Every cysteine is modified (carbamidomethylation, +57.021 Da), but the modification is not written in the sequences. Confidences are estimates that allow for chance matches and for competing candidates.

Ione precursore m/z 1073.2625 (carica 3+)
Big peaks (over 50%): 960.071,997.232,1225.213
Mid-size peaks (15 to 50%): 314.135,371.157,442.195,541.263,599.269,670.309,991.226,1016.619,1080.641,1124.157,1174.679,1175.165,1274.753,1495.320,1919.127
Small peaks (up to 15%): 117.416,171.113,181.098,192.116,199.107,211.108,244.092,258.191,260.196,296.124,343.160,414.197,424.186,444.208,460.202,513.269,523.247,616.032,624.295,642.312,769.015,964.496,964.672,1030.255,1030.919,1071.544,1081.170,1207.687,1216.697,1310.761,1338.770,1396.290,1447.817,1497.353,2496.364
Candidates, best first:
#1 [Acetyl]-SVPTDGAVTTSQIPASEQETLVRPKPLLLK (prob. 0.90)
Mods: acetylation on the N-terminus
Bonds covered: 14 of 29
Protein: E3 ubiquitin-protein ligase Mdm2 (MDM2, Q00987)
Residues: 7-36
Observed mass: 3216.766 Da
Stretches of unproven order: P3-T4, P14-V22, R23-L28, L29-K30
What each peak is: y2 260.196 | y8 964.672 | y17 1919.127 | y17^2+ 960.071 | y18^2+ 1016.619 | y19^2+ 1080.641 | y20^2+ 1124.157 | y21^2+ 1174.679 | y22^2+ 1225.213 | y23^2+ 1274.753 | y25^2+ 1338.770 | y26^2+ 1396.290 | y28^2+ 1495.320 | y28^3+ 997.232 | y29^3+ 1030.255 | b6 599.269 | b7 670.309 | y22-NH3^2+ 1216.697 | b2-H2O 211.108 | a7 642.312 | internal-AV 171.113 | internal-PT-H2O 181.098 | internal-PT 199.107 | internal-DGA 244.092 | internal-PTD-H2O 296.124 | internal-PTD 314.135 | internal-DGAV 343.160 | internal-PTDG 371.157 | internal-PTDGA 442.195 | internal-PTDGAV 541.263

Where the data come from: Sample source (organism): Homo sapiens. Note that fragmentation was by HCD.